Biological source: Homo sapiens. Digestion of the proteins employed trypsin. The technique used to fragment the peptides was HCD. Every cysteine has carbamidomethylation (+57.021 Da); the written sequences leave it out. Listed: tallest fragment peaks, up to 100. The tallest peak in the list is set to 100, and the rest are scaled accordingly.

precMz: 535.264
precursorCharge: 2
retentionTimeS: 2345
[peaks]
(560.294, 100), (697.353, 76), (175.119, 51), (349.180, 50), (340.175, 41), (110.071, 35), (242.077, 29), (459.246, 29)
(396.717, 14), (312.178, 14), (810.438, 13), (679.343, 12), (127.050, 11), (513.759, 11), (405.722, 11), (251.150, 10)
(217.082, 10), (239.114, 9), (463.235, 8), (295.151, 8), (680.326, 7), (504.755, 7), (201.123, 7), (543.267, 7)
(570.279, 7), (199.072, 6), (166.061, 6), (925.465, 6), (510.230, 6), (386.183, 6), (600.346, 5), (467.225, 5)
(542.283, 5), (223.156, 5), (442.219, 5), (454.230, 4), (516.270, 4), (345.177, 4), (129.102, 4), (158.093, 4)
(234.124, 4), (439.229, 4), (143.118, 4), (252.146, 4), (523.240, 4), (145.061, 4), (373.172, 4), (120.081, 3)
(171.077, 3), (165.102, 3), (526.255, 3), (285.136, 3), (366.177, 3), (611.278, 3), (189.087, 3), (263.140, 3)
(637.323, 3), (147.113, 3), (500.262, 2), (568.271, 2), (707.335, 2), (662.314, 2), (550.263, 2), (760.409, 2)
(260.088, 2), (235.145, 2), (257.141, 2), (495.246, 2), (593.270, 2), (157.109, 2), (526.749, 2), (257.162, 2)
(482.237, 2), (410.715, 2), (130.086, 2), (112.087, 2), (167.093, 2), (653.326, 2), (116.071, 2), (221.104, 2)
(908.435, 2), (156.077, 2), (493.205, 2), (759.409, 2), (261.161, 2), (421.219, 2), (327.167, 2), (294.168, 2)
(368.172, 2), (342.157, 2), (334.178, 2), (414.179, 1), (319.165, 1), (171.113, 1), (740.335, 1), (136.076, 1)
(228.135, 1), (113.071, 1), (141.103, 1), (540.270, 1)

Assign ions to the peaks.
y1 = 175.119, y2 = 312.178, y3 = 459.246, y4 = 560.294, y5 = 697.353, y5(2+) = 349.180, y6 = 810.438, y6(2+) = 405.722, y7 = 925.465, y7(2+) = 463.235, b1 = 145.061, b2 = 260.088, b3 = 373.172, b4 = 510.230, b5 = 611.278, y1-H2O = 157.109, y1-NH3 = 158.093, y2-H2O = 294.168, y2-NH3 = 295.151, y3-NH3 = 442.219, y4-H2O = 542.283, y4-NH3 = 543.267, y5-H2O = 679.343, y5-NH3 = 680.326, y5-H2O(2+) = 340.175, y6-H2O(2+) = 396.717, y7-NH3 = 908.435, y7-H2O(2+) = 454.230, b2-H2O = 242.077, b5-H2O = 593.270, b6-H2O = 740.335, a3 = 345.177, a4 = 482.237, p-H2O(2+) = 526.255, p-NH3(2+) = 526.749, internal HT-H2O = 221.104, internal IH-CO = 223.156, internal HT = 239.114, internal IH = 251.150, internal FH-CO = 257.141, internal FH = 285.136, internal DIH = 366.177, internal HTF-H2O = 368.172, internal HTF = 386.183, internal DIHT = 467.225, internal HTFH = 523.240, Imm-H = 110.071, Imm-R-NH3 = 112.087, Imm-F = 120.081

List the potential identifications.
[Carbamyl]-TDIHTFHR
Estimated probability: 0.99

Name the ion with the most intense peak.
The peak at m/z 560.294 is the ion y4, which here means the last 4 residues (TFHR), charge 1+.